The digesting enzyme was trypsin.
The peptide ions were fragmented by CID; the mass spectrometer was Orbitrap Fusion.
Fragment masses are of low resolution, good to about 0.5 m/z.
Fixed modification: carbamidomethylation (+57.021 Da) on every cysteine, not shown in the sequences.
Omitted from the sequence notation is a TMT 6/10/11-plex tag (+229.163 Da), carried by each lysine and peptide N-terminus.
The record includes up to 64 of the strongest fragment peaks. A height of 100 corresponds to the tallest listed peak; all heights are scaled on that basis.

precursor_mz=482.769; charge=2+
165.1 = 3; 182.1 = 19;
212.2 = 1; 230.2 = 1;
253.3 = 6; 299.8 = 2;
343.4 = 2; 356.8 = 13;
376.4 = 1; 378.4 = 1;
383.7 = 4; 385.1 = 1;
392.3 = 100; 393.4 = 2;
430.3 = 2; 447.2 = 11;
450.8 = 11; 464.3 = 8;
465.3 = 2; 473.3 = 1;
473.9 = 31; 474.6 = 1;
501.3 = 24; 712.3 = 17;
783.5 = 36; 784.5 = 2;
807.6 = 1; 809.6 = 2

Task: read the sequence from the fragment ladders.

The neutral mass calculated from the precursor m/z 482.769 and charge 2+ is 963.523 Da.

y series from the C-terminal end, starting value H2O + H+ (19.018):
y1 182.1: +163.1 = Y
y2 253.3: +71.2 = A
y4 464.3: +211.0 = maybe N + P; order not shown
Intact peptide (MH+) less the final y ion: 500.2 = maybe D + R, after taking off the terminal +229.16; order not shown

We read the b series from the N-terminus, starting from a proton (1.007):
b1 343.4: +342.4 = L/I with the terminal +229.16
b2 430.3: +86.9 = S
b3 501.3: +71.0 = A
b5 712.3: +211.0 = maybe N + P; order not shown
b6 783.5: +71.2 = A
From: last b ion; to: whole peptide (MH+ - H2O); difference: 163.0 = Y

Putting the steps together: LSA<gap 211.0>AY. This is not a full sequence. Each L may be isoleucine.

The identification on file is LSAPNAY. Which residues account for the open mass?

PN accounts for the 211.0 gap (calc. 211.096).
Calculated mass 963.523 Da; observed 963.523 Da.

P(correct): 99%
Peak assignments: 165.1 (y1-NH3) | 182.1 (y1) | 253.3 (y2) | 343.4 (b1) | 430.3 (b2) | 447.2 (y4-NH3) | 464.3 (y4) | 465.3 (y4 iso1) | 473.9 (precursor-H2O++) | 501.3 (b3) | 712.3 (b5) | 783.5 (b6) | 784.5 (b6 iso1)